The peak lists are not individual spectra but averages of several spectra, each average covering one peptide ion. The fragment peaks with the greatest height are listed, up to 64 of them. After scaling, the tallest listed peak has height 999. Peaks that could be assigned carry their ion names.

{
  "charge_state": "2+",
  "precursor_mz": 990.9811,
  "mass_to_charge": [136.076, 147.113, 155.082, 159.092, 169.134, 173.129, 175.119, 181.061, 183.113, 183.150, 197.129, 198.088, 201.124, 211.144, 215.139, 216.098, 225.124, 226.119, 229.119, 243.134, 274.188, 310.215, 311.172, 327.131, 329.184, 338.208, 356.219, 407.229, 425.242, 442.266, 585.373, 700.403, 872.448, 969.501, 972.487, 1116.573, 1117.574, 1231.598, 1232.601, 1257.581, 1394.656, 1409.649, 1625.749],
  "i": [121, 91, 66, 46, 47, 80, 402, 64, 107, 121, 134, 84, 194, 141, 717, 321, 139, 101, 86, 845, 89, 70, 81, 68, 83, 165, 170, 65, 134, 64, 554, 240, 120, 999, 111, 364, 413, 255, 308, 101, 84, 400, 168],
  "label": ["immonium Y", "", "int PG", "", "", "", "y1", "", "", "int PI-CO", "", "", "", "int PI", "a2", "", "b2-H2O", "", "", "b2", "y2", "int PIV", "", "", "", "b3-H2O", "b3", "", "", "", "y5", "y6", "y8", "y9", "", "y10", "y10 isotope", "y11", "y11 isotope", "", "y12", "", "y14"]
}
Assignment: ELLS[Oxidation]QYDFPGDDTPIVR [almost certain]
Elemental formula: C88H133N21O31; Calculated monoisotopic mass: 1979.9476 Da; Matched intensity: 73%

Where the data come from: Sample origin: Escherichia coli. Note that fragmentation was by HCD.